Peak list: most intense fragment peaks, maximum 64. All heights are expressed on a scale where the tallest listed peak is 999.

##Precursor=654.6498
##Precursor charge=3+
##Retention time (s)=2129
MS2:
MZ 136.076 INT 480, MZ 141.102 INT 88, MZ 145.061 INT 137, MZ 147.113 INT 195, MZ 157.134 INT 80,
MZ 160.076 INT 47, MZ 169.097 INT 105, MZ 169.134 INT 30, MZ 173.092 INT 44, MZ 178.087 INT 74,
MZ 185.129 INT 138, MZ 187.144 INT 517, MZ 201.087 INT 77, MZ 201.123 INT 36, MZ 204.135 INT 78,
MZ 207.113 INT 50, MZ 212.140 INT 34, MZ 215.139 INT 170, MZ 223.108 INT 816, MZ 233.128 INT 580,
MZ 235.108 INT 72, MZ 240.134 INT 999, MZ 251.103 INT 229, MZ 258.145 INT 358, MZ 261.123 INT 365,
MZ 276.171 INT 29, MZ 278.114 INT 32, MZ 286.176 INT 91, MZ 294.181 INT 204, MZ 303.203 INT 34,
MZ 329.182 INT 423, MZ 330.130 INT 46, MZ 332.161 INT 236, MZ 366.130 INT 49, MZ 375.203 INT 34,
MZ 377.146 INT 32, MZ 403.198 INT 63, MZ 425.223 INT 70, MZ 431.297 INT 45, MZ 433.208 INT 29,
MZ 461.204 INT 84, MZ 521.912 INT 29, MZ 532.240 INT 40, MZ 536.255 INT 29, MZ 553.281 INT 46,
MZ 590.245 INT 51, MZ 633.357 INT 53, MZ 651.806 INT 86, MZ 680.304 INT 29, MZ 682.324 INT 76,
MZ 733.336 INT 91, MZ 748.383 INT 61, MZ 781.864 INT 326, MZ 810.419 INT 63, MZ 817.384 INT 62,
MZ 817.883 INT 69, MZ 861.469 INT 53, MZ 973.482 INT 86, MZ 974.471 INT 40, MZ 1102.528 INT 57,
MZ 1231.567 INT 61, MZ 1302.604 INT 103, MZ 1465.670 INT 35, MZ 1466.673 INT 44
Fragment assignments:
mz,ion
147.113,y1
294.181,y2
425.223,y3
553.281,y4
682.324,y5
810.419,y6
973.482,y7
1102.528,y8
1231.567,y9
1302.604,y10
651.806,y10(2+)
1465.670,y11
733.336,y11(2+)
781.864,y12(2+)
817.384,y13(2+)
145.061,b1
258.145,b2
329.182,b3
276.171,y2-H2O
536.255,y4-NH3
240.134,b2-H2O
141.102,internal-AP-CO
157.134,internal-LA-CO
169.097,internal-AP
173.092,internal-AE-CO
185.129,internal-LA
201.087,internal-AE
207.113,internal-YA-CO
233.128,internal-PY-CO
235.108,internal-YA
261.123,internal-PY
330.130,internal-AEE
332.161,internal-APY
403.198,internal-AAPY
461.204,internal-PYAE
590.245,internal-PYAEE
136.076,Imm-Y
817.883,y13(2+) isotope
1466.673,y11 isotope
Likeliest peptide: [+43.0058]-TLAAPYAEEYKEQMFK, probability 90%
PTMs: carbamylation on the N-terminus
Elemental formula: C89H132N20O28S
Monoisotopic mass: 1960.9241 Da
Backbone bonds with an ion: 15 of 15
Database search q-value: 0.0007
Precursor neutral mass: 1960.928 Da
Order not shown by the fragments: none

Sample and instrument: Enzyme: trypsin. Peptides were fragmented with HCD and the spectra were recorded on Q Exactive.